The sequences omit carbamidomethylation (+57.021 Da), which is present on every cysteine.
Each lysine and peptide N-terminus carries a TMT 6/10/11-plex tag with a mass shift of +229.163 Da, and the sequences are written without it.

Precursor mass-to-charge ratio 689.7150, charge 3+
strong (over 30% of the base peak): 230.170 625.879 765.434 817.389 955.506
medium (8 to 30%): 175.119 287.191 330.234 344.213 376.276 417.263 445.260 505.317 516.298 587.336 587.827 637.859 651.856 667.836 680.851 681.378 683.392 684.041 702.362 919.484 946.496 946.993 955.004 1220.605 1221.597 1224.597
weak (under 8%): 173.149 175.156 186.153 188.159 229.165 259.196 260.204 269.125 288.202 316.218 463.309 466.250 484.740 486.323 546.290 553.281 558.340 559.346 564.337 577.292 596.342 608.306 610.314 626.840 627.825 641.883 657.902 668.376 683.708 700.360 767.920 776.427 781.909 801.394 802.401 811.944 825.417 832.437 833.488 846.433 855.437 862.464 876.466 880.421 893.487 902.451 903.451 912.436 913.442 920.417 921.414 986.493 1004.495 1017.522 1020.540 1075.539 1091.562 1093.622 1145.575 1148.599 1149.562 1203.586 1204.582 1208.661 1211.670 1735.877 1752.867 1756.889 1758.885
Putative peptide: NTAADDKQPYEK
Chance of being right: 0.99
Lower-ranked matches: none
Mods: only the fixed ones
Elemental formula: C82[13C]12H150N19[15N]3O29
Backbone bonds with an ion: 11 of 11
Neutral mass: 2066.123 Da
Termini: one end was not made by the enzyme
Annotation: 230.17 (cleaved tag); 765.43 (y4); 625.88 (y6^2+); 817.39 (b6); 376.28 (y1); 702.36 (b5); 651.86 (b8^2+); 683.39 (y7^2+); 344.21 (b1); 505.32 (y2); 445.26 (b2); 587.83 (b7^2+); 684.04 (precursor-NH3^3+); 516.30 (b3); 587.34 (b4); 417.26 (a2); 668.38 (y3); 876.47 (y5-NH3); 811.94 (y10^2+); 316.22 (a1); 893.49 (y5); 862.46 (y11^2+); 846.43 (b11^2+); 781.91 (b10^2+); 683.71 (precursor-H2O^3+); 776.43 (y9^2+)

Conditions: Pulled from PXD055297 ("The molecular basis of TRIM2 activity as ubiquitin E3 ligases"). The study's record names Homo sapiens and Mus musculus. The sample: method: TMT isobaric labelling, high pH reversed-phase fractionation, nanoLC-MS/MS DDA; fraction: fraction 10. Proteins were subjected to digestion with trypsin. Peptide fragmentation: HCD.